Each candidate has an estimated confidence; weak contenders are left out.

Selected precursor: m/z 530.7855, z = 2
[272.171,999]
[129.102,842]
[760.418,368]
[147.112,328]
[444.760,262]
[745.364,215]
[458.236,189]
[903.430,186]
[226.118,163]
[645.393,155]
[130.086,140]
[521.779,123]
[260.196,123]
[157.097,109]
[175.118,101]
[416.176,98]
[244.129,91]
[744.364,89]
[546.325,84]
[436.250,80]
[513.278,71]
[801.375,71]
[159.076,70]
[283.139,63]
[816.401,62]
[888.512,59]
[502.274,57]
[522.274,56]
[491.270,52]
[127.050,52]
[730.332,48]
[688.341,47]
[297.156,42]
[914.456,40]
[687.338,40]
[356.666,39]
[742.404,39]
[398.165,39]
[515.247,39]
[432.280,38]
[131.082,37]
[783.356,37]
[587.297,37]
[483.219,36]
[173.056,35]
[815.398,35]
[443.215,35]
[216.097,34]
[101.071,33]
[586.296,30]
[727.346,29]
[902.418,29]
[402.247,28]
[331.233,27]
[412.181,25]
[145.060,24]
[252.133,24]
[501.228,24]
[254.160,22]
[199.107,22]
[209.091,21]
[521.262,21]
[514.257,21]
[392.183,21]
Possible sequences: {"GDKDVNTAIK": "99%"}
Modifications: none; Calculated monoisotopic mass: 1059.5560 Da; Error: +0.4 ppm; Intensity explained: 52%; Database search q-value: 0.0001
Fragment annotation:
[272.171,999] (?)
[129.102,842] (y1-H2O)
[760.418,368] (y7)
[147.112,328] (y1)
[444.760,262] (y8 2+)
[745.364,215] (?)
[458.236,189] (?)
[903.430,186] (?)
[226.118,163] (?)
[645.393,155] (y6)
[130.086,140] (y1-NH3)
[521.779,123] (precursor-H2O 2+)
[260.196,123] (y2)
[157.097,109] (?)
[175.118,101] (?)
[416.176,98] (b4)
[244.129,91] (?)
[744.364,89] (?)
[546.325,84] (y5)
[436.250,80] (y8-NH3 2+)
[513.278,71] (?)
[801.375,71] (b8)
[159.076,70] (?)
[283.139,63] (b3-H2O)
[816.401,62] (?)
[888.512,59] (y8)
[502.274,57] (y9 2+)
[522.274,56] (precursor-NH3 2+)
[491.270,52] (?)
[127.050,52] (?)
[730.332,48] (b7)
[688.341,47] (?)
[297.156,42] (?)
[914.456,40] (b9)
[687.338,40] (?)
[356.666,39] (b7-H2O 2+)
[742.404,39] (y7-H2O)
[398.165,39] (b4-H2O)
[515.247,39] (b5)
[432.280,38] (y4)
[131.082,37] (?)
[783.356,37] (b8-H2O)
[587.297,37] (?)
[483.219,36] (?)
[173.056,35] (b2)
[815.398,35] (?)
[443.215,35] (?)
[216.097,34] (?)
[101.071,33] (?)
[586.296,30] (?)
[727.346,29] (?)
[902.418,29] (?)
[402.247,28] (?)
[331.233,27] (y3)
[412.181,25] (?)
[145.060,24] (a2)
[252.133,24] (?)
[501.228,24] (?)
[254.160,22] (?)
[199.107,22] (?)
[209.091,21] (?)
[521.262,21] (?)
[514.257,21] (?)
[392.183,21] (b8-H2O 2+)

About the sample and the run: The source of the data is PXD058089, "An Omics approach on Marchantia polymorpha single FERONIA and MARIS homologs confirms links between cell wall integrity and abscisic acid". Species sampled: Marchantia polymorpha. Recorded for this sample: run type: fraction series; material: thallus with rhizoids; pooled conditions: Tak-1, Tak-2, Mpfer-1, Mpmri-1; extract: strong cation exchange fractionation; fraction: SCX fraction 5. Proteins were proteolysed with trypsin. Spectra from Q Exactive Plus, fragmentation method HCD.